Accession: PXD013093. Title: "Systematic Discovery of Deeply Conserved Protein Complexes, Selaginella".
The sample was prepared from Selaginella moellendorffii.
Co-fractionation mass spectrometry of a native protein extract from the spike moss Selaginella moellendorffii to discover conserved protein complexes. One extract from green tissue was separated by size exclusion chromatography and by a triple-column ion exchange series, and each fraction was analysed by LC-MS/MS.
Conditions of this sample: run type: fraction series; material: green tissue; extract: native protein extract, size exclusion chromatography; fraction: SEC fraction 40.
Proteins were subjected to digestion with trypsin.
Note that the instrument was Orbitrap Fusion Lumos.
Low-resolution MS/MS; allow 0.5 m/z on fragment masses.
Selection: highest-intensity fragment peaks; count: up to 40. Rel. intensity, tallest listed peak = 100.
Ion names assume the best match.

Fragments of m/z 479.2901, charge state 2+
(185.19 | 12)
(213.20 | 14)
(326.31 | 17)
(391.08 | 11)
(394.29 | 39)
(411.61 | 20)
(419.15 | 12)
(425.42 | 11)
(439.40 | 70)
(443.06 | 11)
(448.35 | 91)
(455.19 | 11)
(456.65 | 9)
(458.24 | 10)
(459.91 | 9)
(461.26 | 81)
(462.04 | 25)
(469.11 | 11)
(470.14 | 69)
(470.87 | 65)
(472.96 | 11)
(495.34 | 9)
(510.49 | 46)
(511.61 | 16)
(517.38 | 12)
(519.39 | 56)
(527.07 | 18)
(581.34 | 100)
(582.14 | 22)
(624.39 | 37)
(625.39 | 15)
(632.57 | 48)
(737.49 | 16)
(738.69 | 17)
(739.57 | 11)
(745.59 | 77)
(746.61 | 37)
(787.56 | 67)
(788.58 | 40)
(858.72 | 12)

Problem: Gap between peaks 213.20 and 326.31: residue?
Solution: They sit 113.11 apart, and that matches leucine or isoleucine (L/I) (residue mass 113.08).

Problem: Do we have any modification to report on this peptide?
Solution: No, none.

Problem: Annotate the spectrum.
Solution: 391.08 -> y3 +TDR, 448.35 -> y4 +G, 519.39 -> y5 +A, 632.57 -> y6 +L, 745.59 -> y7 +L, 858.72 -> y8 +L, 213.20 -> b2 +VL, 326.31 -> b3 +L, 439.40 -> b4 +L, 510.49 -> b5 +A, 185.19 -> a2, 470.14 -> precursor-H2O^2+, 511.61 -> b5 isotope, 746.61 -> y7 isotope

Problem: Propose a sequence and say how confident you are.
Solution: VLLLAGTDR
Confidence: 0.99

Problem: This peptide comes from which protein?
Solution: Protein phosphatase methylesterase 1 (SELMODRAFT_415578, D8RWK3), residues 266 to 274; it is shared, with other genes numbering 2.

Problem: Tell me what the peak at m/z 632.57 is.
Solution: The peak at m/z 632.57 comes from y6, that is, the last 6 residues (LAGTDR), charge 1+.

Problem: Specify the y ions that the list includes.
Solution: y3, y4, y5, y6, y7 and y8.